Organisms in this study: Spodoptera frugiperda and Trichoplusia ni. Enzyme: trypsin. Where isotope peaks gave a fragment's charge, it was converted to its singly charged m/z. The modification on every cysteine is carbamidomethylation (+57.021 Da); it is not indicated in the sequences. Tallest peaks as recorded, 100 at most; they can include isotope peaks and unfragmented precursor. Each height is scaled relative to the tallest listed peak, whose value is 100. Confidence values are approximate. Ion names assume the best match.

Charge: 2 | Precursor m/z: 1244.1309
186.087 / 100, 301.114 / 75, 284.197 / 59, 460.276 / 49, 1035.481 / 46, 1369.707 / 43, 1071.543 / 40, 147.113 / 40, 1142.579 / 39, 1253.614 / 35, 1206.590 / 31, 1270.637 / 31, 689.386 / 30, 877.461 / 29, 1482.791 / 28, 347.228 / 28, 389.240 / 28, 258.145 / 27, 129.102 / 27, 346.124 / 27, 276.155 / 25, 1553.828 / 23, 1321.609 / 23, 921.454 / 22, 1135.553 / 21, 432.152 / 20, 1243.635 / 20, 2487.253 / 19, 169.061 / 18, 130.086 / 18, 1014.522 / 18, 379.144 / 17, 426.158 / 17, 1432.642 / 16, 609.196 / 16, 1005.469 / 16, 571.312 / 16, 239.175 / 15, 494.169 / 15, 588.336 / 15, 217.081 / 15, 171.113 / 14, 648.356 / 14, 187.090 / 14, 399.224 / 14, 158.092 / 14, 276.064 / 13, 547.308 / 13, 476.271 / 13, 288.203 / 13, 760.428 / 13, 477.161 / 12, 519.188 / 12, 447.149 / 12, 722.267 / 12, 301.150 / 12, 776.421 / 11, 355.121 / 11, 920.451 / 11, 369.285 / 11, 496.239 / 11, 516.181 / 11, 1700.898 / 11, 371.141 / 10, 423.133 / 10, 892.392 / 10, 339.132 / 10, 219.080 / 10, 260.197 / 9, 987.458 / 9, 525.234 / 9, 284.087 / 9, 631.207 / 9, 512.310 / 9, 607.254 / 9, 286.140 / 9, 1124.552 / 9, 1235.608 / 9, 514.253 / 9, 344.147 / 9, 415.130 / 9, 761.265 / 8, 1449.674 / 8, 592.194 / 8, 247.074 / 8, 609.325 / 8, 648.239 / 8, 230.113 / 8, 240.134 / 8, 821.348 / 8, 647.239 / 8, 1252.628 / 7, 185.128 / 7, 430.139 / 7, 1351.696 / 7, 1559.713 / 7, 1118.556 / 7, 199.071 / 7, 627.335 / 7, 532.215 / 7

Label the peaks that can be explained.
147.11 y1, 260.20 y2, 347.23 y3, 476.27 y4, 547.31 y5, 648.36 y6, 776.42 y7, 877.46 y8, 1014.52 y9, 1071.54 y10, 1142.58 y11, 1270.64 y12, 1369.71 y13, 1482.79 y14, 1553.83 y15, 1700.90 y16, 171.11 b2, 284.20 b3, 512.31 b5, 627.34 b6, 1005.47 b9, 1118.56 b10, 920.45 b17++, 129.10 y1-H2O, 130.09 y1-NH3, 1252.63 y12-H2O, 1253.61 y12-NH3, 1351.70 y13-H2O, 609.33 b6-H2O, 987.46 b9-H2O, 1235.61 parent-NH3++, 2487.25 parent, 301.15 int QTA, 344.15 int LDD, 379.14 int CFA, 399.22 int GLLD, 423.13 int DCF, 494.17 int DCFA

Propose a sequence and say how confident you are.
- LGLLDDCFALVQAGHTQTAESLK - 0.99

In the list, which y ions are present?
y1, y2, y3, y4, y5, y6, y7, y8, y9, y10, y11, y12, y13, y14, y15 and y16.

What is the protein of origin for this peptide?
Aminopeptidase (LOC118272319, A0A9R0DLI3, Spodoptera frugiperda), residues 653 to 675 (not unique: other genes encoding it, 2).

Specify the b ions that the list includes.
b2, b3, b5, b6, b9, b10 and b17.

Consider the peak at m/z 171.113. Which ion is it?
Identity of m/z 171.113: b2 - the first 2 residues (LG), charge 1+.